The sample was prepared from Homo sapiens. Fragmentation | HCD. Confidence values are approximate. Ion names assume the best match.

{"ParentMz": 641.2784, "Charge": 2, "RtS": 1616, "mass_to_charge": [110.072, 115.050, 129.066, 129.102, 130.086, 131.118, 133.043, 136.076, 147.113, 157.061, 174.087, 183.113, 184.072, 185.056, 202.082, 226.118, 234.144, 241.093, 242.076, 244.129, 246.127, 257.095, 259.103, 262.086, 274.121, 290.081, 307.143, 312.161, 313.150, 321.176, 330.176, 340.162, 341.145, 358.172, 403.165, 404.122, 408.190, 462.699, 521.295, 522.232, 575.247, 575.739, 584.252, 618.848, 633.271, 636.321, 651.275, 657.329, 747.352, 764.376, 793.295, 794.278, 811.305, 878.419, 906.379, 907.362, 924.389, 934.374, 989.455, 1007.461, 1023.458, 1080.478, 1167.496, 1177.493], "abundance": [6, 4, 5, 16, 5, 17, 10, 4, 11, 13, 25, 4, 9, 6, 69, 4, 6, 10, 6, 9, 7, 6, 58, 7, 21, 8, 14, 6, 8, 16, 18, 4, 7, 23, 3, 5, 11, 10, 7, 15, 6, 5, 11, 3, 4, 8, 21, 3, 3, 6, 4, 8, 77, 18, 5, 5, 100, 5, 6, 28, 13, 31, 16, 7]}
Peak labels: 129.102 y1-H2O, 130.086 y1-NH3, 133.043 imm(C(cam)), 147.113 y1, 174.087 a2, 184.072 b2-H2O, 185.056 b2-NH3, 202.082 b2, 226.118 internal SGV-H2O, 241.093 b3-H2O, 242.076 b3-NH3, 244.129 internal SGV, 246.127 internal IC(+57.02)-CO, 259.103 b3, 262.086 internal TC(+57.02), 274.121 internal IC(+57.02), 290.081 internal C(+57.02)E, 307.143 y2, 330.176 a4, 340.162 b4-H2O, 341.145 b4-NH3, 358.172 b4, 403.165 internal IC(+57.02)E, 404.122 internal C(+57.02)EN, 408.190 y3, 462.699 y7 2+, 522.232 y4, 651.275 y5, 793.295 y6-H2O, 794.278 y6-NH3, 811.305 y6, 906.379 y7-H2O, 907.362 y7-NH3, 924.389 y7, 1023.458 y8, 1080.478 y9
Potential peptides: {"NSGVIC(+57.02)ENTC(+57.02)K": "very strong, 99%"}
Chemical formula: C49H84N16O20S2
Monoisotopic mass: 1280.5489 Da
Mass error: -5.2 ppm
Source protein: Glucosidase 2 subunit beta (PRKCSH, P14314)
Neutral mass: 1280.542 Da